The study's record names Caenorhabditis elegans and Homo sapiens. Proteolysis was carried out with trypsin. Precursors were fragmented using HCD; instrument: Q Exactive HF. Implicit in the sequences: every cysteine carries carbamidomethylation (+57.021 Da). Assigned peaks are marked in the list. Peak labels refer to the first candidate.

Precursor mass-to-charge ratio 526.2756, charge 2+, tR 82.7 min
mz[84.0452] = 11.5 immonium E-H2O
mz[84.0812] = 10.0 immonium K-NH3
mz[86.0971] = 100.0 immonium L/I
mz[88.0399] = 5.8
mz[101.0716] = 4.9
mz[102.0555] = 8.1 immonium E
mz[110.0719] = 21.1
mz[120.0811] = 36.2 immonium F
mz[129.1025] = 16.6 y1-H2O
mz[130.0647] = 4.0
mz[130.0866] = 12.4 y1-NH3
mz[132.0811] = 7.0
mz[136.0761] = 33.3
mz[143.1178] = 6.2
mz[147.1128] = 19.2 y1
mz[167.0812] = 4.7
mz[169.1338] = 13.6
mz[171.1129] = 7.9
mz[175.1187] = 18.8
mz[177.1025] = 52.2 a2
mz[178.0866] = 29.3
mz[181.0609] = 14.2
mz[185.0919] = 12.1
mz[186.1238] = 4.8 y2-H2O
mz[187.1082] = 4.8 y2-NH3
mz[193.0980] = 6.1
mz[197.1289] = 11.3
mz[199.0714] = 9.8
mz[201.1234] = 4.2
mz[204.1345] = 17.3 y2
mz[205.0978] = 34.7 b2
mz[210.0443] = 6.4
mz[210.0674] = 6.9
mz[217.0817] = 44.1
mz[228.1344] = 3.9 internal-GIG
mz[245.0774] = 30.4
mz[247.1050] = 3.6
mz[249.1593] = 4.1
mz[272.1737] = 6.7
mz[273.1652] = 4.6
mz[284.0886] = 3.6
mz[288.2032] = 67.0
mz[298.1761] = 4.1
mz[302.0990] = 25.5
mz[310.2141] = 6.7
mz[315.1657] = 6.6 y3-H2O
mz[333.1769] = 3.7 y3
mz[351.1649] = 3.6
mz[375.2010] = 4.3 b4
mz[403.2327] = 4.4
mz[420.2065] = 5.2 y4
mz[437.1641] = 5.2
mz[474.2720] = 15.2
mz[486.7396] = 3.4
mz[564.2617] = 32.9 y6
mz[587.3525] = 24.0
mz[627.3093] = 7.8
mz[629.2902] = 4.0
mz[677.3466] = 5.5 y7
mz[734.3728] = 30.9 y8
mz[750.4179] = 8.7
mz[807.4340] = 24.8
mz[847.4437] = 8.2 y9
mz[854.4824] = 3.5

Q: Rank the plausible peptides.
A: GFLGIGSSEGK
Chance of being right: 0.99

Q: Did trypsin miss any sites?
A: Zero missed sites.